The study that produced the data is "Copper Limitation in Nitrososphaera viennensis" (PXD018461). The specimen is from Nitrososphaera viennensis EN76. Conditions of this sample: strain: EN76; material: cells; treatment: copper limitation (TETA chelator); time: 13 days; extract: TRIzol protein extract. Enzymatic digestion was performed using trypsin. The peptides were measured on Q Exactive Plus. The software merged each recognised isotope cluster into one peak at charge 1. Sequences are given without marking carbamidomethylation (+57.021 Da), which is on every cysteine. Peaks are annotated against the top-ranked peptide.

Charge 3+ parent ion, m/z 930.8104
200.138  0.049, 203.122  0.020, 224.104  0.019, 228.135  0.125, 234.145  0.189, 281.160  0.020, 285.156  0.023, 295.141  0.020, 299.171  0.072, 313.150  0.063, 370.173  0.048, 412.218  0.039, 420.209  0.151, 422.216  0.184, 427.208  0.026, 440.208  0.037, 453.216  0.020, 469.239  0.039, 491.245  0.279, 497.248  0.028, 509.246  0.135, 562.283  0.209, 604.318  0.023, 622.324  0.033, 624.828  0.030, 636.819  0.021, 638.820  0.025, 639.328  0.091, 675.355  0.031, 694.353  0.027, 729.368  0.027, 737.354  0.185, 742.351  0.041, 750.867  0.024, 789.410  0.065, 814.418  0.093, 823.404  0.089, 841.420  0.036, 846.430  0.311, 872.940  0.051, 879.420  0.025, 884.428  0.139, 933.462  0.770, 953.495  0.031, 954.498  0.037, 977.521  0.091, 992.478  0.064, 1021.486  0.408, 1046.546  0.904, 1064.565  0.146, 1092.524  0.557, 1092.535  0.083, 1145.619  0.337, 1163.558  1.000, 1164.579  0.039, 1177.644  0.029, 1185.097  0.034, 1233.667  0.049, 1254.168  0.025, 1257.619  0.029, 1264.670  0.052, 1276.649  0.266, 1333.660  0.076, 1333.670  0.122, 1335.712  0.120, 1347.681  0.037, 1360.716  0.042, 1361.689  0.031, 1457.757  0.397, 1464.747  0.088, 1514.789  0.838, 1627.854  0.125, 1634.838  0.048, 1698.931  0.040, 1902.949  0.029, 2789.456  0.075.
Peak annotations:
234.145  y2 +SK
420.209  y4 +GE
491.245  y5 +A
562.283  y6 +A
675.355  y7 +I
789.410  y8 +N
846.430  y9 +G
933.462  y10 +S
1046.546  y11 +L
1145.619  y12 +V
1360.716  y14 +SQ
1457.757  y15 +P
1514.789  y16 +G
1627.854  y17 +I
1185.097  y24(2+)
285.156  b2 +[Carbamyl]-QI
422.216  b3 +H
509.246  b4 +S
622.324  b5 +I
737.354  b6 +D
884.428  b7 +F
1021.486  b8 +H
1092.524  b9 +A
1163.558  b10 +A
1276.649  b11 +I
638.820  b11(2+)
1333.660  b12 +G
823.404  b15(2+) +PSQ
872.940  b16(2+) +V
604.318  b5-H2O
750.867  b14-NH3(2+)
200.138  internal QV-CO
228.135  internal QV
295.141  internal PSQ-H2O
299.171  internal NIA
313.150  internal PSQ
370.173  internal GPSQ
412.218  internal PSQV
427.208  internal FHAA
Top hit: [Carbamyl]-QIHSIDFHAAIGPSQVLSGNIAAGESK 90%
PTMs: carbamylation on the N-terminus
Theoretical neutral mass: 2789.4097 Da
Precursor mass error: -0.1 ppm
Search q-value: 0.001
From protein: Copper-containing nitrite reductase (nirK, A0A060HKX3)
Position in protein: 99-125
Organism: Nitrososphaera viennensis
Stretches of unproven order: Q1-I2, S14-Q15, G24-E25, S26-K27